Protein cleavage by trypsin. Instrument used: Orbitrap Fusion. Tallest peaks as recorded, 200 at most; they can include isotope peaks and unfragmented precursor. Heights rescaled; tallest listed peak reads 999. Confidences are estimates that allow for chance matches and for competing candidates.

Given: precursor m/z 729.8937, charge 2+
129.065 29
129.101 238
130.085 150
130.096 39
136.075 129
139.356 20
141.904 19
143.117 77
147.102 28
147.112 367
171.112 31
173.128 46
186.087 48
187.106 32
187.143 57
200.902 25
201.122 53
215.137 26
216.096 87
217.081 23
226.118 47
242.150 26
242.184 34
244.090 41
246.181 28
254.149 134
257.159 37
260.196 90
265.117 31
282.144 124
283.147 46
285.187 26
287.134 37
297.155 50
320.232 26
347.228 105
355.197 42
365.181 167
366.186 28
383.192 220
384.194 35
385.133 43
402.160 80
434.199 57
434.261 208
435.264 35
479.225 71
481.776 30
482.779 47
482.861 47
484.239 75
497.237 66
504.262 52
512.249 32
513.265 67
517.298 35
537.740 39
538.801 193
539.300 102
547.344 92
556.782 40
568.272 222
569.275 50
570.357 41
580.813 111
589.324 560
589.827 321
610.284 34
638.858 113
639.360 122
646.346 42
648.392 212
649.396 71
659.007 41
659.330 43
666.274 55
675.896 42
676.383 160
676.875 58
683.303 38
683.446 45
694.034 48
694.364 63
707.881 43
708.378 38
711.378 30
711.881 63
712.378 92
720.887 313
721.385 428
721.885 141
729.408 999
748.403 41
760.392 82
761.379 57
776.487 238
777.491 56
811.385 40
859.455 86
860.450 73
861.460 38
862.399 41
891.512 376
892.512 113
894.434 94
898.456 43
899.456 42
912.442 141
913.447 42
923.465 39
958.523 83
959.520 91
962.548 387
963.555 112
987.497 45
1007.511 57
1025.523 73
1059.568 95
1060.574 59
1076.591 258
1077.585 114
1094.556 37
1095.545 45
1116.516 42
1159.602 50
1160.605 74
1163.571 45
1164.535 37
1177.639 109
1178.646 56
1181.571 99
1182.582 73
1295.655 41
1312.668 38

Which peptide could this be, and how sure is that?
(-17.03)-QAVTNADKTISSIK
Estimated probability: 99%

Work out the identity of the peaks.
147.112 (y1), 260.196 (y2), 347.228 (y3), 434.261 (y4), 547.344 (y5), 648.392 (y6), 776.487 (y7), 891.512 (y8), 962.548 (y9), 481.776 (y9^2+), 1076.591 (y10), 538.801 (y10^2+), 1177.639 (y11), 589.324 (y11^2+), 638.858 (y12^2+), 282.144 (b3), 383.192 (b4), 497.237 (b5), 568.272 (b6), 683.303 (b7), 811.385 (b8), 912.442 (b9), 1025.523 (b10), 513.265 (b10^2+), 556.782 (b11^2+), 1312.668 (b13), 129.101 (y1-H2O), 130.085 (y1-NH3), 242.184 (y2-H2O), 1059.568 (y10-NH3), 1160.605 (y11-NH3), 580.813 (y11-NH3^2+), 265.117 (b3-NH3), 365.181 (b4-H2O), 479.225 (b5-H2O), 666.274 (b7-NH3), 894.434 (b9-H2O), 1007.511 (b10-H2O), 504.262 (b10-H2O^2+), 1181.571 (b12-H2O), 1295.655 (b13-NH3), 254.149 (a3), 355.197 (a4), 720.887 (precursor-H2O^2+), 721.385 (precursor-NH3^2+), 143.117 (AV-CO internal), 171.112 (AV internal), 173.128 (VT-CO internal), 186.087 (NA internal), 187.143 (TI-CO internal), 201.122 (VT internal), 215.137 (TI internal), 216.096 (TN internal), 287.134 (TNA internal), 402.160 (TNAD internal), 283.147 (b3 iso1), 366.186 (b4-H2O iso1), 384.194 (b4 iso1), 435.264 (y4 iso1), 539.300 (y10^2+ iso1), 569.275 (b6 iso1), 589.827 (y11^2+ iso1), 639.360 (y12^2+ iso1), 649.396 (y6 iso1), 721.885 (precursor-NH3^2+ iso1), 777.491 (y7 iso1), 892.512 (y8 iso1), 913.447 (b9 iso1), 963.555 (y9 iso1), 1060.574 (y10-NH3 iso1), 1077.585 (y10 iso1), 1178.646 (y11 iso1), 1182.582 (b12-H2O iso1)

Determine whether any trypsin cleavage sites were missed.
The sequence shows 1: after K8.

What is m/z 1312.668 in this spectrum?
The signal at m/z 1312.668 is annotated b13: the first 13 residues (QAVTNADKTISSI), charge 1+.